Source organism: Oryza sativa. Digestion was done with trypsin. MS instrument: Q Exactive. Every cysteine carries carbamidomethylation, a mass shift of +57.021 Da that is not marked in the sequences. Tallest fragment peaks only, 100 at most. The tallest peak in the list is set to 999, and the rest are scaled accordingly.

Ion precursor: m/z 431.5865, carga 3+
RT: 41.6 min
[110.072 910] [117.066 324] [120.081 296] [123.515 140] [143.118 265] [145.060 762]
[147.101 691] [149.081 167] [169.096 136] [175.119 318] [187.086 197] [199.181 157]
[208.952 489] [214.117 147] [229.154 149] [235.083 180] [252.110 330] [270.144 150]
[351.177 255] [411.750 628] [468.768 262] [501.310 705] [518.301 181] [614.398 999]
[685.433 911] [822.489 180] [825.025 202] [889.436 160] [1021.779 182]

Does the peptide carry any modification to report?
None to report.

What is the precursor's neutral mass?
By the relation M = (m/z − 1.00728) × 3, M is 1291.738 Da.

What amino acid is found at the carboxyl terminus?
R = arginine.

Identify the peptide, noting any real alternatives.
SGLVNHALAAALR
Posterior probability: 0.99

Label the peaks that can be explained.
175.119 y1, 501.310 y5, 614.398 y6, 685.433 y7, 822.489 y8, 411.750 y8^2, 468.768 y9^2, 518.301 y10^2, 145.060 b2, 117.066 a2, 214.117 int(VN), 252.110 int(NH), 351.177 int(VNH), 110.072 imm H

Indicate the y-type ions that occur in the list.
y1, y5, y6, y7, y8, y9 and y10.

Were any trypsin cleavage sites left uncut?
Zero.

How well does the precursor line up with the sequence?
The calculated m/z equals 431.5860; accordingly, the error equals +1.2 ppm.